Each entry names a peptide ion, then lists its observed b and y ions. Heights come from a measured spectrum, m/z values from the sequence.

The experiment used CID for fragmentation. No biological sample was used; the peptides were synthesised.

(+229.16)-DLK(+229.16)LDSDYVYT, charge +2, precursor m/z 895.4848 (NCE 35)
345.197:0.04 <b1>
522.329:0.42 <b5(2+)>
565.845:0.02 <b6(2+)>
623.358:0.78 <b7(2+)>
704.890:0.64 <b8(2+)>
754.424:1.00 <b9(2+)>
815.539:0.02 <b3>
835.956:0.57 <b10(2+)>
928.623:0.01 <b4>
1043.650:0.06 <b5>
1245.709:0.03 <b7>
1408.772:0.02 <b8>
1445.773:0.03 <y10>
1507.841:0.03 <b9>

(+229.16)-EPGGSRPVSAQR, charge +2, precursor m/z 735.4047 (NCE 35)
359.213:0.16 <b1>
461.247:0.01 <y4>
505.285:0.03 <b8(2+)>
513.287:0.01 <b3>
548.801:0.03 <b9(2+)>
556.302:1.00 <y11(2+)>
570.308:0.02 <b4>
648.349:0.10 <b11(2+)>
657.341:0.75 <b5>
813.442:0.06 <b6>
1111.597:0.08 <y11>
1295.691:0.06 <b11>

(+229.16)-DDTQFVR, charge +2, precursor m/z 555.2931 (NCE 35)
175.119:0.11 <y1>
274.187:0.03 <y2>
345.197:0.20 <b1>
383.198:0.07 <y6(2+)>
421.256:0.05 <y3>
460.224:0.88 <b2>
549.314:0.07 <y4>
561.272:0.02 <b3>
650.362:0.87 <y5>
689.330:1.00 <b4>
765.389:0.21 <y6>
836.399:0.41 <b5>
935.467:0.31 <b6>

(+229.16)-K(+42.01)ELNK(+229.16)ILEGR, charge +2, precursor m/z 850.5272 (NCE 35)
361.183:0.11 <y3>
400.276:0.45 <b1>
472.808:0.04 <y6(2+)>
474.267:0.23 <y4>
529.318:0.67 <b2>
557.355:0.40 <b5(2+)>
586.372:0.30 <y8(2+)>
587.351:0.22 <y5>
613.897:0.61 <b6(2+)>
642.402:0.15 <b3>
650.893:0.14 <y9(2+)>
670.439:0.47 <b7(2+)>
734.961:1.00 <b8(2+)>
756.445:0.69 <b4>
763.471:0.82 <b9(2+)>
944.609:0.19 <y6>
1058.652:0.28 <y7>
1113.703:0.31 <b5>
1171.736:0.62 <y8>
1226.787:0.26 <b6>
1300.779:0.54 <y9>
1339.871:0.21 <b7>
1468.914:0.65 <b8>
1525.935:0.36 <b9>

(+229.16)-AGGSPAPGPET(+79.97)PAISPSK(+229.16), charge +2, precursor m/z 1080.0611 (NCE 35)
358.229:0.02 <b2>
376.276:0.07 <y1>
415.250:0.03 <b3>
463.308:0.02 <y2>
502.282:0.12 <b4>
560.361:0.22 <y3>
599.335:0.03 <b5>
647.393:0.41 <y4>
670.372:0.35 <b6>
696.852:0.04 <y11(2+)>
745.379:0.05 <y12(2+)>
760.477:0.09 <y5>
767.425:0.01 <b7>
780.897:0.05 <y13(2+)>
824.446:0.08 <b8>
829.424:0.05 <y14(2+)>
831.514:0.02 <y6>
872.940:0.01 <y15(2+)>
901.450:0.02 <y16(2+)>
921.499:0.02 <b9>
928.567:1.00 <y7>
929.961:0.57 <y17(2+)>
1050.542:0.15 <b10>
1109.581:0.02 <y8>
1231.556:0.02 <b11>
1238.623:0.03 <y9>
1328.609:0.01 <b12>
1335.676:0.06 <y10>
1392.697:0.15 <y11>
1399.646:0.03 <b13>
1489.750:0.15 <y12>
1512.730:0.14 <b14>
1560.787:0.05 <y13>
1657.840:0.04 <y14>
1783.847:0.01 <b17>

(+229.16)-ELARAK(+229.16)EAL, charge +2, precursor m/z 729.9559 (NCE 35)
359.213:0.08 <b1>
458.793:0.01 <y6(2+)>
472.297:0.06 <b2>
494.311:0.05 <y7(2+)>
543.334:0.07 <b3>
550.853:0.41 <y8(2+)>
564.369:0.12 <b6(2+)>
628.890:1.00 <b7(2+)>
664.409:0.49 <b8(2+)>
689.440:0.06 <y4>
699.435:0.35 <b4>
760.477:0.13 <y5>
770.472:0.02 <b5>
916.578:0.03 <y6>
987.615:0.04 <y7>
1100.699:0.09 <y8>

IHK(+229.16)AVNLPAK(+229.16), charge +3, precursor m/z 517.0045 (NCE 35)
251.150:0.03 <b2>
272.686:0.07 <y3(2+)>
304.708:0.06 <b3(2+)>
329.228:0.01 <y4(2+)>
340.226:0.07 <b4(2+)>
376.276:0.19 <y1>
386.250:0.01 <y5(2+)>
389.760:0.49 <b5(2+)>
446.782:0.23 <b6(2+)>
447.313:0.13 <y2>
471.303:0.03 <y7(2+)>
503.324:1.00 <b7(2+)>
544.366:0.72 <y3>
551.850:0.05 <b8(2+)>
587.369:0.03 <b9(2+)>
608.408:0.02 <b3>
649.932:0.11 <y8(2+)>
657.450:0.07 <y4>
771.493:0.23 <y5>
870.561:0.02 <y6>
1005.641:0.03 <b7>

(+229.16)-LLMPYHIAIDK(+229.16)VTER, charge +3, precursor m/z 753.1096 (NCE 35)
304.162:0.03 <y2>
343.254:0.29 <b1>
405.209:0.04 <y3>
431.271:0.99 <y5(2+)>
456.338:0.40 <b2>
488.785:0.03 <y6(2+)>
492.781:0.50 <b6(2+)>
504.278:0.07 <y4>
545.327:0.06 <y7(2+)>
549.323:0.22 <b7(2+)>
580.845:0.16 <y8(2+)>
584.841:0.29 <b8(2+)>
587.379:0.70 <b3>
637.388:0.24 <y9(2+)>
641.383:0.04 <b9(2+)>
684.432:0.06 <b4>
698.897:0.05 <b10(2+)>
705.917:0.26 <y10(2+)>
787.449:0.07 <y11(2+)>
835.975:1.00 <y12(2+)>
847.495:0.95 <b5>
861.536:0.37 <y5>
877.526:0.17 <b11(2+)>
901.495:0.45 <y13(2+)>
927.060:0.15 <b12(2+)>
958.037:0.71 <y14(2+)>
976.562:0.21 <y6>
977.584:0.15 <b13(2+)>
984.554:0.18 <b6>
1042.105:0.63 <b14(2+)>
1089.646:0.25 <y7>
1097.638:0.05 <b7>
1160.684:0.51 <y8>
1168.675:0.05 <b8>
1273.768:0.19 <y9>
1281.759:0.03 <b9>
1396.786:0.30 <b10>
1410.827:0.04 <y10>
1670.943:0.04 <y12>

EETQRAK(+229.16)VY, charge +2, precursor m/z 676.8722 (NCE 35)
259.092:0.02 <b2>
281.150:0.01 <y2>
360.140:0.01 <b3>
433.276:0.06 <y5(2+)>
488.199:0.04 <b4>
497.306:0.06 <y6(2+)>
536.801:0.25 <b7(2+)>
547.830:1.00 <y7(2+)>
586.335:0.72 <b8(2+)>
612.351:0.57 <y8(2+)>
638.407:0.16 <y3>
644.300:0.28 <b5>
709.445:0.29 <y4>
715.337:0.03 <b6>
865.546:0.01 <y5>
1072.595:0.01 <b7>
1094.652:0.01 <y7>

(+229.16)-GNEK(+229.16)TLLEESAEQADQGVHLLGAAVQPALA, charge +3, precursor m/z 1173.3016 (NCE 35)
371.229:0.09 <y4>
499.287:0.03 <y5>
580.843:0.02 <y12(2+)>
669.393:0.02 <y7>
672.400:0.02 <b8(2+)>
736.922:0.03 <b9(2+)>
780.438:0.01 <b10(2+)>
797.452:0.03 <y9>
815.956:0.01 <b11(2+)>
880.478:0.05 <b12(2+)>
910.536:0.01 <y10>
944.507:0.05 <b13(2+)>
980.025:0.08 <b14(2+)>
1037.539:0.19 <b15(2+)>
1101.667:0.07 <b6>
1130.079:0.06 <b17(2+)>
1152.577:0.02 <y23(2+)>
1160.679:0.02 <y12>
1179.613:0.05 <b18(2+)>
1248.143:0.03 <b19(2+)>
1304.685:0.05 <b20(2+)>
1316.769:0.02 <y14>
1361.227:0.26 <b21(2+)>
1389.737:0.13 <b22(2+)>
1425.256:0.53 <b23(2+)>
1444.827:0.02 <y15>
1460.774:0.22 <b24(2+)>
1510.309:0.47 <b25(2+)>
1559.854:0.05 <y16>
1574.338:1.00 <b26(2+)>
1630.905:0.02 <b11>

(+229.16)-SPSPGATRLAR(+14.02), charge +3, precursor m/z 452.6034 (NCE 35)
130.589:0.03 <y2(2+)>
189.135:0.22 <y1>
260.172:0.08 <y2>
265.182:0.03 <y4(2+)>
315.706:0.06 <y5(2+)>
317.202:0.30 <b1>
351.224:0.04 <y6(2+)>
373.256:0.26 <y3>
379.735:0.03 <y7(2+)>
414.255:0.04 <b2>
428.262:0.26 <y8(2+)>
471.778:0.04 <y9(2+)>
492.277:0.22 <b8(2+)>
501.287:0.72 <b3>
520.304:1.00 <y10(2+)>
548.819:0.17 <b9(2+)>
584.338:0.42 <b10(2+)>
598.340:0.01 <b4>
630.405:0.03 <y5>
655.361:0.23 <b5>
726.398:0.13 <b6>
758.463:0.02 <y7>
827.446:0.02 <b7>
855.516:0.02 <y8>

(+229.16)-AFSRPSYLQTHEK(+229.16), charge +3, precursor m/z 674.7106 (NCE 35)
301.207:0.13 <b1>
321.692:0.20 <y3(2+)>
346.208:0.13 <b4(2+)>
372.216:0.13 <y4(2+)>
376.276:0.97 <y1>
438.250:0.03 <b6(2+)>
448.276:0.13 <b2>
492.787:0.03 <y6(2+)>
505.318:0.93 <y2>
519.782:0.10 <b7(2+)>
535.308:0.07 <b3>
574.319:0.07 <y7(2+)>
576.324:0.20 <b8(2+)>
617.835:0.13 <y8(2+)>
640.353:0.77 <b9(2+)>
642.377:0.77 <y3>
666.361:0.27 <y9(2+)>
690.877:0.20 <b10(2+)>
691.409:0.20 <b4>
743.425:0.50 <y4>
744.412:0.23 <y10(2+)>
759.407:0.53 <b11(2+)>
788.462:0.17 <b5>
823.928:1.00 <b12(2+)>
861.462:0.57 <y12(2+)>
871.484:0.17 <y5>
875.494:0.07 <b6>
984.568:0.10 <y6>
1038.557:0.07 <b7>
1147.631:0.03 <y7>
1151.641:0.10 <b8>
1279.700:0.07 <b9>
1331.716:0.13 <y9>
1380.747:0.10 <b10>
1517.806:0.03 <b11>

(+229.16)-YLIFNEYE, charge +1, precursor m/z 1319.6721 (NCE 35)
393.234:0.09 <b1>
506.318:0.32 <b2>
619.402:0.49 <b3>
766.470:0.34 <b4>
880.513:0.35 <b5>
927.446:0.01 <y7>
1009.556:1.00 <b6>
1172.619:0.68 <b7>

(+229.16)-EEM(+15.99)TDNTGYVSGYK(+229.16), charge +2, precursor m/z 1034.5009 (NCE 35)
376.276:0.02 <y1>
488.255:0.02 <b2>
596.361:0.02 <y3>
683.393:0.05 <y4>
782.461:0.02 <y5>
851.365:0.05 <b5>
945.524:0.01 <y6>
1002.546:1.00 <y7>
1103.593:0.01 <y8>
1217.636:0.08 <y9>
1332.663:0.01 <y10>
1385.609:0.01 <b10>